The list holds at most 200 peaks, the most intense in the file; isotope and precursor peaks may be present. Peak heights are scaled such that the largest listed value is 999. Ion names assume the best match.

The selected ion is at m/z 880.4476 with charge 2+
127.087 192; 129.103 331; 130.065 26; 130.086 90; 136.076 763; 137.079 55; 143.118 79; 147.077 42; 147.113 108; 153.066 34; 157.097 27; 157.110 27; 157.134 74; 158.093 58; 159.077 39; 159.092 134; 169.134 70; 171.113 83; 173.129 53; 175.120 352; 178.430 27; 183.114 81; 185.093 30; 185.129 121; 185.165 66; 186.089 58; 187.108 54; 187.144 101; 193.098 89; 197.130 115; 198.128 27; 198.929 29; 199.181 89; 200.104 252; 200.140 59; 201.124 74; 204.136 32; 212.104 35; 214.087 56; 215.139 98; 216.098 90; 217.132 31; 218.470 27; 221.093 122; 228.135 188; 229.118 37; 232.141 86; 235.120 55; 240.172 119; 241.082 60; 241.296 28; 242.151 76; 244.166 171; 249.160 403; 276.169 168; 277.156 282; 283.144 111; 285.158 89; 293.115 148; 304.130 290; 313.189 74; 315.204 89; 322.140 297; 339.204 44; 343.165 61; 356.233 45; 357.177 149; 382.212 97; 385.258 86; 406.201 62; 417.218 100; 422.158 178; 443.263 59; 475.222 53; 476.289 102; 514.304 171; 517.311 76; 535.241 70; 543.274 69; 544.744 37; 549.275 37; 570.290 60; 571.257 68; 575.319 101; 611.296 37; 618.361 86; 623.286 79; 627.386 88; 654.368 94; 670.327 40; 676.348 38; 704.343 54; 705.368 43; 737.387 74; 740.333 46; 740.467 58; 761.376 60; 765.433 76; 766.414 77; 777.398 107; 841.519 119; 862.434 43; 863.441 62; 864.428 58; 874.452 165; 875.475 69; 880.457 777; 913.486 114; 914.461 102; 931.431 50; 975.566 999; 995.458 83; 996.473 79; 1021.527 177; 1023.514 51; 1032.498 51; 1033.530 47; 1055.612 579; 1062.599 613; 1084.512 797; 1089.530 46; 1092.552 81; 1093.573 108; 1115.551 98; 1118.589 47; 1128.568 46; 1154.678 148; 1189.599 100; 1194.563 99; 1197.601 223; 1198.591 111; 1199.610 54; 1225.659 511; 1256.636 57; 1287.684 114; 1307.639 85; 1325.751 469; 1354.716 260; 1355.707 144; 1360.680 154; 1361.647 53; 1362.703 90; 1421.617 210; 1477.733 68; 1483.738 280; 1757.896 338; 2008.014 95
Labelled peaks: 175.120 -> y1, 517.311 -> y4, 618.361 -> y5, 765.433 -> y6, 975.566 -> y8, 1062.599 -> y9, 1225.659 -> y10, 1354.716 -> y11, 1483.738 -> y12, 277.156 -> b2, 406.201 -> b3, 535.241 -> b4, 995.458 -> b8, 157.110 -> y1-H2O, 158.093 -> y1-NH3, 249.160 -> a2, 880.457 -> precursor 2+, 422.158 -> YEE internal, 136.076 -> imm Y, 137.079 -> imm Y 13C, 996.473 -> b8 13C, 1355.707 -> y11 13C
Call: IYEEYSPLFTTQLR - 99%
Mods: none
Monoisotopic mass: 1758.8829 Da
Explained intensity: 33%
Cleavages seen: 9 of 13
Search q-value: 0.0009
From protein: Phosphoenolpyruvate--protein phosphotransferase (ptsP, A0A7H8UBH9)
Location: 474-487
Observed mass: 1758.881 Da
Order taken from the database: I1-Y2, P7-L8, T11-L13

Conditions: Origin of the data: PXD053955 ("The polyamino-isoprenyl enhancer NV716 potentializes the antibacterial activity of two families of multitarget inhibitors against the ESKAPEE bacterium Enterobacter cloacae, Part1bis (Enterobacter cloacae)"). The sample analysed here came from Enterobacter cloacae. Conditions of this sample: strain: ATCC 23355; material: cell lysate; extract: streptavidin enrichment of click-labelled proteins. The peptides come from proteins digested with trypsin. Analysis was carried out on Q Exactive Plus. Note that fragments of known charge are reported as if singly charged.